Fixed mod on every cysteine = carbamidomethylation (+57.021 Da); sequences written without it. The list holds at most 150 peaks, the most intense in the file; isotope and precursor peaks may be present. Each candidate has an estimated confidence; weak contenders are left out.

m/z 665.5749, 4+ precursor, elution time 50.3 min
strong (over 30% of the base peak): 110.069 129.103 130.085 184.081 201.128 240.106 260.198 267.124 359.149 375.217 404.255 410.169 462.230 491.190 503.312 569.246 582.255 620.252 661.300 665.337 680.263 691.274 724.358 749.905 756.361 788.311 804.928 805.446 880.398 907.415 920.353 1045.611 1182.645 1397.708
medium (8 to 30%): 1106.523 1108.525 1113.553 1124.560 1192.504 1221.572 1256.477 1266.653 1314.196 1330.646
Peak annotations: 260.198 y_2 +IK, 404.255 y_4 +GS, 503.312 y_5 +V, 1045.611 y_10, 1182.645 y_11 +H, 749.905 y_14^2 +TNT, 491.190 b_4, 691.274 b_6 +EA, 920.353 b_8 +ND, 129.103 y_1-H2O, 130.085 y_1-NH3, 1266.653 y_12-NH3, 804.928 y_15-H2O^2, 110.069 immonium H
Shortlist:
  SM(ox)QQEANDIQTNTHDINSIVGSIK, probable
Calculated monoisotopic mass: 2658.2555 Da; Mass error: +5.6 ppm; Precursor neutral mass: 2658.270 Da; Stretches of unproven order: S1-Q4, E5-A6, N7-D8, I9-Q10, T11-T13, D15-I19, G21-S22, I23-K24

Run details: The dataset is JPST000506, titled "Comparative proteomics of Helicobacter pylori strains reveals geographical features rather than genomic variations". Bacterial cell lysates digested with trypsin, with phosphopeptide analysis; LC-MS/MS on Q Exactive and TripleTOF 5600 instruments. Conditions of this sample: organism: Helicobacter pylori. Proteins were digested with trypsin.